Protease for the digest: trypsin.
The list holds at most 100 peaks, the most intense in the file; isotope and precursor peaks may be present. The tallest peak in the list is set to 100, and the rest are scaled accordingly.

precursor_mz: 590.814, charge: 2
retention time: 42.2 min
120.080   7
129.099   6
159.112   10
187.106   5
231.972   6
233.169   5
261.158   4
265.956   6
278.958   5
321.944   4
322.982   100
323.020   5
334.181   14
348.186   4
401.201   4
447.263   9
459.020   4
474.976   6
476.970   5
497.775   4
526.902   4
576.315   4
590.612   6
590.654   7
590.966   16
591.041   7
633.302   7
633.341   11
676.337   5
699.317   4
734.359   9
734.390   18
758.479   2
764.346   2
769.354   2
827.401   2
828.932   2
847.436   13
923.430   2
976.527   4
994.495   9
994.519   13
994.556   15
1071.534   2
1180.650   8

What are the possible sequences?
SVFLTGIDSNK, high

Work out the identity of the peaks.
120.08  immonium F
159.11  a2
187.11  b2
261.16  y2
334.18  b3
348.19  y3
447.26  b4
734.36  y7
847.44  y8
976.53  y9-H2O
994.52  y9

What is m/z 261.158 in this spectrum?
m/z 261.158 is labelled y2, which refers to the last 2 residues (NK), charge 1+.

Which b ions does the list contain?
b2, b3 and b4.

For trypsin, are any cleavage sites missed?
No missed cleavages.